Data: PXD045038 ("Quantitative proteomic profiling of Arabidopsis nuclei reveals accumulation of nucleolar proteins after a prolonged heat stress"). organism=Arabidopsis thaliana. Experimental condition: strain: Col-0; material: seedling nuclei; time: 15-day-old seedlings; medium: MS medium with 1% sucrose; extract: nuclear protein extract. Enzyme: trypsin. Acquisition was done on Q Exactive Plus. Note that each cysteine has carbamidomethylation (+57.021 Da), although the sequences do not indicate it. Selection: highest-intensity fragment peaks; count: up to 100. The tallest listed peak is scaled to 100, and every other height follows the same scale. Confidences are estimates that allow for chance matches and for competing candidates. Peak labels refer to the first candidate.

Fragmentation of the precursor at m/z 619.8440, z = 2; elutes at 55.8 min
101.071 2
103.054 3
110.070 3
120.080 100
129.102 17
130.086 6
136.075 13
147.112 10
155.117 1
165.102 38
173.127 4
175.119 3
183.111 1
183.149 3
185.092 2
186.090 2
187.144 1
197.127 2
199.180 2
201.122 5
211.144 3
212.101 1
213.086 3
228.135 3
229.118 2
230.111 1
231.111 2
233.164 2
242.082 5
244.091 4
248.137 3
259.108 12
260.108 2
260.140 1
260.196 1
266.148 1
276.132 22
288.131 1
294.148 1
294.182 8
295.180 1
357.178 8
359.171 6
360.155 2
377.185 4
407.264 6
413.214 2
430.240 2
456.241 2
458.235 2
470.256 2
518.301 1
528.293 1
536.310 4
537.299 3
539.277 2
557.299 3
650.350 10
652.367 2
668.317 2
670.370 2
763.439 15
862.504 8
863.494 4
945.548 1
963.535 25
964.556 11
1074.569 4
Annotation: 147.112 y1 | 294.182 y2 | 407.264 y3 | 536.310 y4 | 650.350 y5 | 763.439 y6 | 862.504 y7 | 963.535 y8 | 276.132 b2 | 377.185 b3 | 129.102 y1-H2O | 130.086 y1-NH3 | 518.301 y4-H2O | 945.548 y8-H2O | 537.299 y9-H2O²⁺ | 259.108 b2-NH3 | 359.171 b3-H2O | 360.155 b3-NH3 | 458.235 b4-H2O | 1074.569 b9-H2O | 248.137 a2 | 173.127 int. TV-CO | 183.111 int. TV-H2O | 201.122 int. TV | 212.101 int. QT-H2O | 228.135 int. LN | 230.111 int. QT | 244.091 int. NE | 357.178 int. LNE | 101.071 imm Q | 120.080 imm F
Interpretation: FQTVLNELFK
Certainty: 0.99
Modifications: none
Elemental formula: C59H91N13O16
Precursor error: +2.2 ppm
Bonds covered: 8 of 9
Observed mass: 1237.673 Da